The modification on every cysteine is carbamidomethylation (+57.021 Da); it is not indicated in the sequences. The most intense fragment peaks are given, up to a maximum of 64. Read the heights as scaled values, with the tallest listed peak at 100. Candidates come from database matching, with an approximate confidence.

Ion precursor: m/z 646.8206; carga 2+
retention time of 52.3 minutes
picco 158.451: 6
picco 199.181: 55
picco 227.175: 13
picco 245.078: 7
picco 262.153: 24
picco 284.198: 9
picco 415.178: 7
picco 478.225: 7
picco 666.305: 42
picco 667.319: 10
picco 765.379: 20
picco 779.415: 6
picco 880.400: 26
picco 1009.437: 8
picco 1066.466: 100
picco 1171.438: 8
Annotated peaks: 1066.466 (y10) | 199.181 (a2) | 666.305 (y6) | 880.400 (y8) | 262.153 (y2) | 765.379 (y7) | 227.175 (b2) | 284.198 (b3) | 1009.437 (y9) | 478.225 (y4) | 245.078 (int ED)
First choice: LLGEDVSTTDSR 0.99
Chemical formula: C52H89N15O23
Bond coverage: 7 of 11
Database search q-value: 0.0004
Protein match: Aminoacyl tRNA synthase complex-interacting multifunctional protein 2 (BV898_05721, A0A1W0WYA3)
Taxon: Hypsibius exemplaris
Neutral mass: 1291.627 Da

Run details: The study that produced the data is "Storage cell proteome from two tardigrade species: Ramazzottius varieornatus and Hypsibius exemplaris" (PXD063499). The study covers Ramazzottius varieornatus and Hypsibius exemplaris. Conditions of this sample: material: storage cells; treatment: starved 48 h. The protein sample was treated with trypsin for digestion. The instrument was Orbitrap Exploris 480, and the fragmentation method was HCD.